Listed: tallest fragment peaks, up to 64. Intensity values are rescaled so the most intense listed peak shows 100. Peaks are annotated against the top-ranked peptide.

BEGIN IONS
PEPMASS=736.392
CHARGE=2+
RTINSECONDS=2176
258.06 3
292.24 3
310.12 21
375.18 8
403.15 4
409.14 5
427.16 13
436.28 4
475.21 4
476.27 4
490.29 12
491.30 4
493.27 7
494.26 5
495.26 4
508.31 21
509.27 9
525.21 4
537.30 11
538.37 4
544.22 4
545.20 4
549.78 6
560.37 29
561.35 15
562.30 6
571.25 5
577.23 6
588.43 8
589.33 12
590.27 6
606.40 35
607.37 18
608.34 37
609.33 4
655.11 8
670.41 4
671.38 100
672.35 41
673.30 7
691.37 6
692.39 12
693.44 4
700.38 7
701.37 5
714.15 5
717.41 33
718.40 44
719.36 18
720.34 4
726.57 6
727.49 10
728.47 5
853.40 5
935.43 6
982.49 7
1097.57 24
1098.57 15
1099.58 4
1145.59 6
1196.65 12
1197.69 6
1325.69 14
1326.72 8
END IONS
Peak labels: y3 (375.18), y4 (490.29), y8 (935.43), y10 (1145.59), b5 (537.30), b8 (853.40), b8^2 (427.16), b9 (982.49), b10 (1097.57), b11 (1196.65), b12 (1325.69), y2-18 (258.06), b3-17 (310.12), b6-18 (606.40), prec-18^2 (727.49), y4+i (491.30), b5+i (538.37), b10+i (1098.57), b11+i (1197.69), b12+i (1326.72)
Call: ARVPISTQEDVEK, 99%
Mods: none
Elemental formula: C62H106N18O23
Matched intensity: 29%
Bond coverage: 7 of 12
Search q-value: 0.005
Protein: Malonate-semialdehyde dehydrogenase (iolA, A0A7W0BYU4)
Residues the ladder does not order: A1-V3, P4-I5, S6-Q8

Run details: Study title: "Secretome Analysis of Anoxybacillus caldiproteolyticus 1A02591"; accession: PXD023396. Source species: Thermaerobacillus caldiproteolyticus. Sample details: strain: 1A02591; material: culture supernatant (secretome); medium: casein medium (0.3% casein, 0.2% yeast extract, artificial seawater, pH 7.5); time: 12 h growth at 55°C; extract: TCA/acetone precipitated proteins, trypsin digest; genome: JAEILW000000000. Proteins were proteolysed with trypsin. The peptide ions were fragmented by CID; the mass spectrometer was LTQ Orbitrap Elite. Fragment tolerance: 0.5 m/z.